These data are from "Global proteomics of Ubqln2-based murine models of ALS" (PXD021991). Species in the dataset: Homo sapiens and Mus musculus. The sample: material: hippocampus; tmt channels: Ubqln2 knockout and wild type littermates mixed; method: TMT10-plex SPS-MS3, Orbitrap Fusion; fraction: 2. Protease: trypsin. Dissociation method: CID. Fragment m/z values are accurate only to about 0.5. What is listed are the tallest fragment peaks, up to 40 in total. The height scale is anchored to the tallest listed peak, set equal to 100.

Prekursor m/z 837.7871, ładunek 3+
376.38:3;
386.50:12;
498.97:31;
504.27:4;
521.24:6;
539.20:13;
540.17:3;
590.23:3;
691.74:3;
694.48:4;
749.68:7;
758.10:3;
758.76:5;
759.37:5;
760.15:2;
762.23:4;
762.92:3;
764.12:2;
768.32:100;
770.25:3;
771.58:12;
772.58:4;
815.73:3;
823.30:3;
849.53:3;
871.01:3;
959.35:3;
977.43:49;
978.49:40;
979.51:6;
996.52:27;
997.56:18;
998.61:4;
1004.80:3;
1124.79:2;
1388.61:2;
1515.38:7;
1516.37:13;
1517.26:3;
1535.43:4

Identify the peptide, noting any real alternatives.
(tmt)-SSSVTASQPPESQPQPGLQK(tmt)
Conf.: almost certain, 99%

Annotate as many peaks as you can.
386.50 (y5^2+), 498.97 (y7^2+), 504.27 (y2), 590.23 (b4), 694.48 (b12^2+), 762.23 (b6), 768.32 (y12^2+), 771.58 (y5), 772.58 (y5 M+1), 849.53 (b7), 871.01 (b15^2+), 959.35 (b8-H2O), 977.43 (b8), 996.52 (y7), 997.56 (y7 M+1), 1124.79 (y8)

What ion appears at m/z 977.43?
The signal at m/z 977.43 corresponds to b8, namely the first 8 residues (SSSVTASQ), charge 1+.

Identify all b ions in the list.
b4, b6, b7, b8, b12 and b15.